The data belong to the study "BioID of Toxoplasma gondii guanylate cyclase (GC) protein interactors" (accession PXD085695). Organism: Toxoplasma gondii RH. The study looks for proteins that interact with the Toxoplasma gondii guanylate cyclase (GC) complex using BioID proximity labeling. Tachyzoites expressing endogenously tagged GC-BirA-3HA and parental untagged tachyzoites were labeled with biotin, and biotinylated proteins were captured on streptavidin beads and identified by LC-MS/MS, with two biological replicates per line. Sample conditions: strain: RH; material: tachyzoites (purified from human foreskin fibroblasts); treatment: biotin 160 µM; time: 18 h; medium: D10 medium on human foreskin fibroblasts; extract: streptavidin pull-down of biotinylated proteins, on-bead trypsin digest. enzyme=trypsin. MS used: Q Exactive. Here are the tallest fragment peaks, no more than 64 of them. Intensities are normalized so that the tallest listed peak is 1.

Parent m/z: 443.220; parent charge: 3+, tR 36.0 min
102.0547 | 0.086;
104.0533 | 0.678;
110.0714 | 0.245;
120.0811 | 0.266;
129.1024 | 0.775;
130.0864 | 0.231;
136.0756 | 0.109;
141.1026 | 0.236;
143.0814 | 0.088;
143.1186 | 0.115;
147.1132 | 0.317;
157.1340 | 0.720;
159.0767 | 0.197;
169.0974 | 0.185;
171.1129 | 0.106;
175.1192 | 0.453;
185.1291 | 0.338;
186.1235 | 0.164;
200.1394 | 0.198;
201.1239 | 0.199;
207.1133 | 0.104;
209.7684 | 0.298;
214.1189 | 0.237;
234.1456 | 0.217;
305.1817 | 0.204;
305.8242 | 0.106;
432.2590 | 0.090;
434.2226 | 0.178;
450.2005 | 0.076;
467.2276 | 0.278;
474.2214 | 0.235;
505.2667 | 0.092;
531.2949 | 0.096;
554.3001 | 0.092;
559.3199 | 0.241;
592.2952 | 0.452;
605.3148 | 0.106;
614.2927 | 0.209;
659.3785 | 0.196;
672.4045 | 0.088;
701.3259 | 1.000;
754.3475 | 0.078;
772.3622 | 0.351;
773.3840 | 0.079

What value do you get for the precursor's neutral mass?
1326.638 Da, i.e. (m/z − 1.00728) × 3.

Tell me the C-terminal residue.
The residue is lysine (K).

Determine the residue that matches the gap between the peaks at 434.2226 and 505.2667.
The gap comes to 71.0441. The residue that fits is alanine (A), residue mass 71.0371.

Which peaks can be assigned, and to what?
- E immonium, 102.0547
- M immonium, 104.0533
- y1-H2O, 129.1024
- y1-NH3, 130.0864
- y1, 147.1132
- y2, 234.1456
- y3, 305.1817
- y4, 434.2226
- b4-H2O, 474.2214
- y5, 505.2667
- y6, 592.2952
- b5, 605.3148

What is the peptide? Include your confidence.
1. KMMTIMSAEASK - confident

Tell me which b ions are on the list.
b5.

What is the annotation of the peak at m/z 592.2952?
The peak at m/z 592.2952 is the ion y6, which here means the last 6 residues (SAEASK), charge 1+.